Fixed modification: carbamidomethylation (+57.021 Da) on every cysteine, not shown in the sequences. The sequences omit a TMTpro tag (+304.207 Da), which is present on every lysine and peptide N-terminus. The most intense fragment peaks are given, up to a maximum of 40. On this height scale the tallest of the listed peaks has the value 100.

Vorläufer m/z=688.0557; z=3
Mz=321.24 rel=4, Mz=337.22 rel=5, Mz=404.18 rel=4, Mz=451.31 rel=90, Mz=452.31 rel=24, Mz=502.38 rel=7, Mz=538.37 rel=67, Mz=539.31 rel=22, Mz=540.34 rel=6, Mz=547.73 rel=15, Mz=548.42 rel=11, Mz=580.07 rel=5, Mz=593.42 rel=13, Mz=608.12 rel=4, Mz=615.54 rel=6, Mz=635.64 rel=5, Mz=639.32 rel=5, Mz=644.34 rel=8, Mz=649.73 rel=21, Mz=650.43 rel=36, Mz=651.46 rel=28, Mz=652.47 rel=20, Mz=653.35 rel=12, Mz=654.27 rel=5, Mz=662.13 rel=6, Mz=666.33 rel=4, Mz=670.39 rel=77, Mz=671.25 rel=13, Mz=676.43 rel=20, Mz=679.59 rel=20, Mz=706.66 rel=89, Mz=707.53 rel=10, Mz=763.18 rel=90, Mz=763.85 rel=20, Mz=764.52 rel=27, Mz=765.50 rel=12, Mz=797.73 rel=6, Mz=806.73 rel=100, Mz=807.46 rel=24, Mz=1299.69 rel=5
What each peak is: 451.31 [y1+ +K] | 538.37 [y2+ +S] | 764.52 [y4+ +II] | 644.34 [y8++] | 404.18 [b1+ +V] | 593.42 [b7++] | 649.73 [b8++ +I] | 706.66 [b9++ +I] | 763.18 [b10++ +I] | 806.73 [b11++ +S] | 763.85 [y10-H2O++ or y10-NH3++] | 452.31 [y1+ isotope] | 539.31 [y2+ isotope] | 765.50 [y4+ isotope]
Potential peptides: {"VDQQSCYIIISK": "99%"}
Modifications: only the fixed ones
Elemental formula: C79[13C]14H154N18[15N]4O27S
Mass error: +1.3 ppm
Share of listed intensity explained: 62%
Bond coverage: 7 of 11
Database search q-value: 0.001
From protein: Rap guanine nucleotide exchange factor 6 (RAPGEF6, Q8TEU7)
Protein positions: 758-769
Species: Homo sapiens
Residues whose order the peaks leave open: D2-Q4, S5-Y7

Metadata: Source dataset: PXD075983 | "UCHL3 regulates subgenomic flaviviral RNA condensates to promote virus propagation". Sample origin: Homo sapiens. Sample conditions: strain: HEK293; material: streptavidin pulldown of cell lysate; extract: biotinylated proteins (BASU proximity labelling, streptavidin enrichment); mixed conditions: ZIKV sfRNA-BoxB or control RNA motif, Zika virus or mock infection. Proteolytic enzyme: trypsin. Instrument = Q Exactive HF; fragmentation = CID. Fragment tolerance: 0.5 m/z.